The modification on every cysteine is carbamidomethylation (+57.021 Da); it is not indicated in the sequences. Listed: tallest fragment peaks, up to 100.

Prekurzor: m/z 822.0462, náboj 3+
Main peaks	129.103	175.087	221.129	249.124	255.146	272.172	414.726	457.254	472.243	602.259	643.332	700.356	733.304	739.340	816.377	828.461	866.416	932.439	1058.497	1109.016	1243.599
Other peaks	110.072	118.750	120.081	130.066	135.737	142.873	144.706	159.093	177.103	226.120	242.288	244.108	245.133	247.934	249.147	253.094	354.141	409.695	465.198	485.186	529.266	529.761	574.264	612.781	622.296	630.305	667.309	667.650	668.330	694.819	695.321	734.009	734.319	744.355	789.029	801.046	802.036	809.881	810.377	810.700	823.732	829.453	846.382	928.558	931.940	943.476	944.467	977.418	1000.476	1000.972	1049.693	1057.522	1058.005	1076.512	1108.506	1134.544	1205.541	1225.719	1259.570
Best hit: TFTDHMLM[Oxidation]VEWNDKGWGQPR
Reliability: about even
Not ruled out: TFTDHMLMVEW[Oxidation]NDKGWGQPR (about even)
The fragments leave the site open.
Protein: Branched-chain-amino-acid aminotransferase, mitochondrial (BCAT2, O15382)
Position in protein: 60-79
Neutral mass: 2463.117 Da
Ion assignments, assuming the first: y2 at 272.172, y4 at 457.254, y5 at 643.332, y6 at 700.356, y7 at 828.461, y7²⁺ at 414.726, y8 at 943.476, y8²⁺ at 472.243, y9 at 1057.522, y9²⁺ at 529.266, y10 at 1243.599, y10²⁺ at 622.296, y13²⁺ at 809.881, y14²⁺ at 866.416, y15²⁺ at 931.940, y16²⁺ at 1000.476, y18²⁺ at 1108.506, y18³⁺ at 739.340, b2 at 249.124, b4 at 465.198, b5 at 602.259, b6 at 733.304, b7 at 846.382, y2-NH3 at 255.146, y18-CH4SO²⁺ at 1076.512, a2 at 221.129, a5 at 574.264, precursor-NH3³⁺ at 816.377, int(QP) at 226.120, int(GW) at 244.108, int(ML) at 245.133, int(DH) at 253.094, int(TDH) at 354.141, int(TDHM) at 485.186, immonium H at 110.072, immonium F at 120.081, immonium W at 159.093, y13²⁺ iso1 at 810.377, y15²⁺ iso1 at 932.439, y16²⁺ iso1 at 1000.972, y18²⁺ iso1 at 1109.016

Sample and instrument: Origin (species): Homo sapiens. Enzyme: trypsin. The experiment used HCD for fragmentation.